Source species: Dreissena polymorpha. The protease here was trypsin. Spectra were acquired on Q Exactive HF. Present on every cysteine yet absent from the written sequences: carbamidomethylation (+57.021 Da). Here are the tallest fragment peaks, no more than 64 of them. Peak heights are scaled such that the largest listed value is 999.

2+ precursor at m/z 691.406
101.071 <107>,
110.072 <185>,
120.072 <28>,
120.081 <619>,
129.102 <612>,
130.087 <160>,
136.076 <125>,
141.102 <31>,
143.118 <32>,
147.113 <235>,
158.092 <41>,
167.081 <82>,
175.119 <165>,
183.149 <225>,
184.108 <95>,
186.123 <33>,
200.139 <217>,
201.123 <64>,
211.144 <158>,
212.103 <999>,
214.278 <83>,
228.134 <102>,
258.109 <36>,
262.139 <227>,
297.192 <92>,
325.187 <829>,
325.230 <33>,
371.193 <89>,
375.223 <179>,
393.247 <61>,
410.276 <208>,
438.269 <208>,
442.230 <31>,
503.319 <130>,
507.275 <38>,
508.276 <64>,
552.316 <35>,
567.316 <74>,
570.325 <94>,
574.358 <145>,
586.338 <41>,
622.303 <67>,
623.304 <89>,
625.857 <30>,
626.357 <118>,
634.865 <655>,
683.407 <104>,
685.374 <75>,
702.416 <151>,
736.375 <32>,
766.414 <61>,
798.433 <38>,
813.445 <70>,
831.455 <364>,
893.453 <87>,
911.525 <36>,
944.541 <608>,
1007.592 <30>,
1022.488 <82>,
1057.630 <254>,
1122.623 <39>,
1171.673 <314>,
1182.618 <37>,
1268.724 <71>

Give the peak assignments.
y1 147.113
y2 262.139
y3 375.223
y4 503.319
y5 574.358
y6 702.416
y7 831.455
y8 944.541
y9 1057.630
y10 1171.673
y10^2 586.338
y11 1268.724
y11^2 634.865
b2 211.144
b3 325.187
b4 438.269
b9 1007.592
y1-H2O 129.102
y1-NH3 130.087
y7-H2O 813.445
y11-H2O^2 625.857
y11-NH3^2 626.357
a2 183.149
a3 297.192
a4 410.276
internal PN-CO 184.108
internal AK 200.139
internal PN 212.103
internal NI 228.134
internal EQ 258.109
internal LEQ 371.193
internal LEQA 442.230
internal PNILE 567.316
immonium Q 101.071

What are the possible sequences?
  IPNILEQAKLDK [0.99]

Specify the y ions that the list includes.
y1, y2, y3, y4, y5, y6, y7, y8, y9, y10 and y11.

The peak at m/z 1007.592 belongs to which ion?
You are looking at b9 at m/z 1007.592, which corresponds to the first 9 residues (IPNILEQAK), charge 1+.

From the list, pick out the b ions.
b2, b3, b4 and b9.